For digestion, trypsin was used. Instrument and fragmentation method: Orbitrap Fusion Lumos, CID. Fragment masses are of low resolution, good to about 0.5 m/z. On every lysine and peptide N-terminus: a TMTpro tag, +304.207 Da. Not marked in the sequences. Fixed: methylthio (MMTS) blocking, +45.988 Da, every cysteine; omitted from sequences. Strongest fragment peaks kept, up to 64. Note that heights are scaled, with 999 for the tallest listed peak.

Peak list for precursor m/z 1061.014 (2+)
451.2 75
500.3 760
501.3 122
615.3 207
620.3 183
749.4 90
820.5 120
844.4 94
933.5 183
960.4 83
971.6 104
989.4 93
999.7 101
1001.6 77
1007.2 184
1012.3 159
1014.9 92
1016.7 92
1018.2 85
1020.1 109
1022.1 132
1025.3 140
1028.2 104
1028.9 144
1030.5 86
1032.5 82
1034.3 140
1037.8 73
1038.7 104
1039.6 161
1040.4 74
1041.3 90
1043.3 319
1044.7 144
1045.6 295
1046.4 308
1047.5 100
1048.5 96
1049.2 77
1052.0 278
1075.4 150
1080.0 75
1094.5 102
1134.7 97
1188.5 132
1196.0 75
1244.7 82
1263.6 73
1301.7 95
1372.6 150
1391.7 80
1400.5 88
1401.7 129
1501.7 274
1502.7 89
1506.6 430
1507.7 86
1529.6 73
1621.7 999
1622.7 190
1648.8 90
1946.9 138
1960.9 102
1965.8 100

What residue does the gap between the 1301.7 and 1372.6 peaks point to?
That is a gap of 70.9, so it matches alanine (A) (residue mass 71.0).

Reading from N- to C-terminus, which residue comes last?
Arginine, symbol R.

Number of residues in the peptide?
The peptide has 16 residues.

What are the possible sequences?
* AEDEALLSEEDDPIDR [99%]

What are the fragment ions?
500.3  y4+
501.3  y4+ isotope
615.3  y5+
620.3  b3+
749.4  b4+
820.5  b5+
933.5  b6+
1046.4  b7+
1047.5  b7+ isotope
1052.0  parent-H2O++
1075.4  y9+
1188.5  y10+
1301.7  y11+
1372.6  y12+
1391.7  b10+
1501.7  y13+
1502.7  y13+ isotope
1506.6  b11+
1507.7  b11+ isotope
1621.7  b12+
1622.7  b12+ isotope
1946.9  b15+

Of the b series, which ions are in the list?
b3, b4, b5, b6, b7, b10, b11, b12 and b15.

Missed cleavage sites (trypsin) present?
Count: 0.